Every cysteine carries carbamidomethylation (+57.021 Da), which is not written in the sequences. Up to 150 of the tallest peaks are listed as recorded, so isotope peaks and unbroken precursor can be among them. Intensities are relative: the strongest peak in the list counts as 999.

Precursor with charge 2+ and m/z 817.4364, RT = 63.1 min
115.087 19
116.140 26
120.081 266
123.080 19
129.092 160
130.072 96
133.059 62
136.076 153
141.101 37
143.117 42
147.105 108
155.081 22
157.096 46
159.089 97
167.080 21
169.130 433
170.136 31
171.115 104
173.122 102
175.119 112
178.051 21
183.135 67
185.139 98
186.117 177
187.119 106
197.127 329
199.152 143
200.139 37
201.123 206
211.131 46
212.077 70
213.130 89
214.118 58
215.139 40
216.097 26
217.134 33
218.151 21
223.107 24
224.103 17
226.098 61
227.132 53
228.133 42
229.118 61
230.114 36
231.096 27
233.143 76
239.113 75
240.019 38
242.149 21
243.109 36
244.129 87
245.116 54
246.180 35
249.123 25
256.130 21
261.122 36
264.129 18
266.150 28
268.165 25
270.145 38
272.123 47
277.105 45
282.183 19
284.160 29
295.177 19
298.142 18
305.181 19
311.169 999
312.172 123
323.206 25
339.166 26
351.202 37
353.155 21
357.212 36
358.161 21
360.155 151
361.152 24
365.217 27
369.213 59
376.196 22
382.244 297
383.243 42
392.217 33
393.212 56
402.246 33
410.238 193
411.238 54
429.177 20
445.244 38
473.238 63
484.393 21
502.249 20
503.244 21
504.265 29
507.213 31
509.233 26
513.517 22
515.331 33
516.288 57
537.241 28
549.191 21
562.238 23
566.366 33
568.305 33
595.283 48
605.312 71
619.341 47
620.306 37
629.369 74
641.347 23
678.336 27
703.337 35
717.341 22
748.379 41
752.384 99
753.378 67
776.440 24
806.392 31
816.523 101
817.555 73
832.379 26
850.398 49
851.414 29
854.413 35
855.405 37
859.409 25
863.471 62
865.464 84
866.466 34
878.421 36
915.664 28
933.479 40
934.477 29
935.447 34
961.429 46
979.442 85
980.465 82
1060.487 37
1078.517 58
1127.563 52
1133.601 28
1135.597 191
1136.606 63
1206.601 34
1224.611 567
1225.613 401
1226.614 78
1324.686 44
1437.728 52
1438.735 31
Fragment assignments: 246.180 y2+, 504.265 y4+, 605.312 y5+, 752.384 y6+, 865.464 y7+, 1127.563 y9+, 1224.611 y10+, 1437.728 y12+, 197.127 b2+, 311.169 b3+, 410.238 b4+, 357.212 y3-H2O+, 1206.601 y10-H2O+, 393.212 b4-NH3+, 169.130 a2+, 382.244 a4+, 358.161 internal EEV, 360.155 internal PFD, 473.238 internal PFDI, 620.306 internal PFDIF, 120.081 immonium F, 312.172 b3+ 13C, 411.238 b4+ 13C, 866.466 y7+ 13C, 1225.613 y10+ 13C, 1226.614 y10+ 13C2, 1438.735 y12+ 13C
Candidate: PVNVPFDIFTEEVK
ID confidence: 0.99
Also possible: n/a
Mods: none | Elemental formula: C77H116N16O23 | Precursor mass error: +11.2 ppm | Explained intensity: 43% | Bond coverage: 9 of 13 | From protein: Potassium voltage-gated channel subfamily A member 4 (Kcna4, Q61423) | Position in protein: 245-258 | Organism: Mus musculus | Order not fixed by the main ion series: P1-V2, F6-D7, V13-K14

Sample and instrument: Taxon: Mus musculus. The study asks why Kv1 potassium channels are downregulated in Lgi1 knock-out mice, a model of autosomal dominant lateral temporal lobe epilepsy. Kv1.2 complexes were immunoprecipitated from brains or hippocampi of wild type and Lgi1 knock-out juvenile mice in triplicate and analysed by mass spectrometry to compare the Kv1 interactome. Recorded for this sample: extract: anti-Kv1.2 immunoprecipitate (CHAPS-solubilised). Digestion was done with trypsin. Acquisition instrument: Q Exactive.